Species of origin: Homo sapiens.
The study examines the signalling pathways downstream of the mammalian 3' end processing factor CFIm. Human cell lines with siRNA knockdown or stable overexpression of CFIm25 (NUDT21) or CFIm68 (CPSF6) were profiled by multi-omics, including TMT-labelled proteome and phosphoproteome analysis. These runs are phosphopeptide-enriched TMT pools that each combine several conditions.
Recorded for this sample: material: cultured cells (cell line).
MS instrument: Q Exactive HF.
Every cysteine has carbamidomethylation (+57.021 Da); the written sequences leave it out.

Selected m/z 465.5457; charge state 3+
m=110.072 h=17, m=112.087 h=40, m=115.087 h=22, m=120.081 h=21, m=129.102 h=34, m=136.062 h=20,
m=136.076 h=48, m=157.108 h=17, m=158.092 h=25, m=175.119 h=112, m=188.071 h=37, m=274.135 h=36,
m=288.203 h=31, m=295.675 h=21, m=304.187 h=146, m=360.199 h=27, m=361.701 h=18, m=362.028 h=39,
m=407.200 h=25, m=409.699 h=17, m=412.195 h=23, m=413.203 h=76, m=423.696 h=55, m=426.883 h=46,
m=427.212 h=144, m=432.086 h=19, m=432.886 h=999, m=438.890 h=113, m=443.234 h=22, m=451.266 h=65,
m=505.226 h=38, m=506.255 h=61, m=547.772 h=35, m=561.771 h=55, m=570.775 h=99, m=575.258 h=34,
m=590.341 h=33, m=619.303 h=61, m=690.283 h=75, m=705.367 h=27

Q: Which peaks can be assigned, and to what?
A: 175.119 is y1 +R; 288.203 is y2 +L; 451.266 is y3 +Y; 304.187 is y4^2 +R; 361.701 is y5^2 +D; 443.234 is y6^2 +Y; 157.108 is y1-H2O; 158.092 is y1-NH3; 590.341 is y4-NH3; 295.675 is y4-NH3^2; 705.367 is y5-NH3; 506.255 is y8-H3PO4^2; 570.775 is y9-H3PO4^2; 412.195 is b4-H3PO4; 575.258 is b5-H3PO4; 690.283 is b6-H3PO4; 423.696 is b7-H3PO4^2; 505.226 is b8-H3PO4^2; 561.771 is b9-H3PO4^2; 432.886 is precursor-H3PO4^3; 112.087 is imm R-NH3; 136.076 is imm Y

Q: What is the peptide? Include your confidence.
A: REGS[Phospho]YDRYLR
Match probability: 0.99

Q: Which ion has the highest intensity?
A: You are looking at precursor-H3PO4^3 at m/z 432.886, which corresponds to the whole peptide after loss of phosphoric acid.

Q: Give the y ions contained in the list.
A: y1, y2, y3, y4, y5 and y6.

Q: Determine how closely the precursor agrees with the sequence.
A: Compared with the calculated m/z (465.5453), the error amounts to +0.9 ppm.

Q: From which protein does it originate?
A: Nuclear receptor coactivator 5 (NCOA5, Q9HCD5), residues 123 to 132.